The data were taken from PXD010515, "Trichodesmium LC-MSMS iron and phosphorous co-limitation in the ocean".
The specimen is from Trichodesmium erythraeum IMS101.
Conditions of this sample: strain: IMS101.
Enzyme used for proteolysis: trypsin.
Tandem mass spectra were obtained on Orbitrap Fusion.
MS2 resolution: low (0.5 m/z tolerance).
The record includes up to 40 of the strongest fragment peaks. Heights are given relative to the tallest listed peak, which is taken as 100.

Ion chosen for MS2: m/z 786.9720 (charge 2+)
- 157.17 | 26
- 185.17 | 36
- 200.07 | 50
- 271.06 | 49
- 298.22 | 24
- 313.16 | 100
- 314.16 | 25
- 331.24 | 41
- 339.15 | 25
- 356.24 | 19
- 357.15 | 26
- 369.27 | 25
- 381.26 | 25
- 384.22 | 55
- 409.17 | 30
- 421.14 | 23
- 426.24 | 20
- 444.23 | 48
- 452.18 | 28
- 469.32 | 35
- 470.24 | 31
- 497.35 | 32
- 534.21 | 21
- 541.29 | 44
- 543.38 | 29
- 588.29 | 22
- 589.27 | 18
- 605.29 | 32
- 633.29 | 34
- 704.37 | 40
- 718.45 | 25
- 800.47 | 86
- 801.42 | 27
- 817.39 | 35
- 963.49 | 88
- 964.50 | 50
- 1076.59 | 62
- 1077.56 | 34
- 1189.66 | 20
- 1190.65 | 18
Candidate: LAQALLYGAEVLAIK
Conf.: 0.99
Modifications: none
Theoretical neutral mass: 1571.9287 Da
Precursor mass error: +0.5 ppm
Intensity explained: 57%
Bonds covered: 9 of 14
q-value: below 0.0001
Protein match: Threonine synthase (Tery_0140, Q11A39)
Position in protein: 137-151
Species: Trichodesmium erythraeum
Measured neutral mass: 1571.929 Da
Residues the ladder does not order: L1-A2, G8-E10, A13-K15
Fragment assignments: 331.24 = y(3), 444.23 = y(4), 543.38 = y(5), 800.47 = y(8), 963.49 = y(9), 1076.59 = y(10), 1189.66 = y(11), 185.17 = b(2), 313.16 = b(3), 384.22 = b(4), 497.35 = b(5), 426.24 = y(4)-H2O, 157.17 = a(2), 356.24 = a(4), 469.32 = a(5), 801.42 = y(8)+i, 964.50 = y(9)+i, 1077.56 = y(10)+i, 1190.65 = y(11)+i